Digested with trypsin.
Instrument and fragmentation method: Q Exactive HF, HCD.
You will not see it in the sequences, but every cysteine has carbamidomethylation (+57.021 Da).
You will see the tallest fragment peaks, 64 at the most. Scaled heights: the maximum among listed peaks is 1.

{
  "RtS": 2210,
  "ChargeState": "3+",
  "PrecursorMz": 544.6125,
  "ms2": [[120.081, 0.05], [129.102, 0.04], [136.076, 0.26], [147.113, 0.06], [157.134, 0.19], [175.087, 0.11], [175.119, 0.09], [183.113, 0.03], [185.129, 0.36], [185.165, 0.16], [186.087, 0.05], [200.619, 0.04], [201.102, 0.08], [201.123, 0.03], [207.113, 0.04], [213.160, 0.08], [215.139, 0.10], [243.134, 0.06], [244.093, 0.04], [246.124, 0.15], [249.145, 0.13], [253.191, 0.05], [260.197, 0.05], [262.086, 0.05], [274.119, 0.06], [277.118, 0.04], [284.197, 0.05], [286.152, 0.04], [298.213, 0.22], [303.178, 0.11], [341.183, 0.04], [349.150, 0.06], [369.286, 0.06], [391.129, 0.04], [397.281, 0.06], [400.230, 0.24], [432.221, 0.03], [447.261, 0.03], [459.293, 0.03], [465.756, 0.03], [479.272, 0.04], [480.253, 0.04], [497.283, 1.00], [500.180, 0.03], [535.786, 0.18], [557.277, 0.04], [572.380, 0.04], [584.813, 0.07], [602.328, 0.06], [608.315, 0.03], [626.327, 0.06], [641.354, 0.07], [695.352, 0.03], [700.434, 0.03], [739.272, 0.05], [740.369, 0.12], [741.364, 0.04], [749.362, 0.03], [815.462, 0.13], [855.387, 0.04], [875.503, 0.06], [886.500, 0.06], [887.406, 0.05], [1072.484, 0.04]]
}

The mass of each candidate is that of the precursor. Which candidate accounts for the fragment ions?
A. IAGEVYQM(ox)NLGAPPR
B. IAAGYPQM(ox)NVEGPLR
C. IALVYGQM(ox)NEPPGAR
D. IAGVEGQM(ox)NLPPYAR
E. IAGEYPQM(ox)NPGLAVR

Option C.

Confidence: almost certain, 99%
Ion assignments: 136.08 imm. Y; 157.13 a2; 175.12 y1; 185.13 b2; 185.17 int. LV-CO; 186.09 int. GQ; 200.62 y4^2; 213.16 int. LV; 244.09 int. NE; 249.15 y5^2; 262.09 int. M(ox)N; 284.20 int. ALV; 286.15 y3-NH3; 298.21 b3; 303.18 y3; 349.15 int. YGQ; 369.29 a4; 391.13 int. M(ox)NE; 397.28 b4; 400.23 y4; 447.26 int. ALVY; 480.25 y5-NH3; 497.28 y5; 608.32 y6-H2O; 626.33 y6; 740.37 y7; 887.41 y8; 1072.48 y10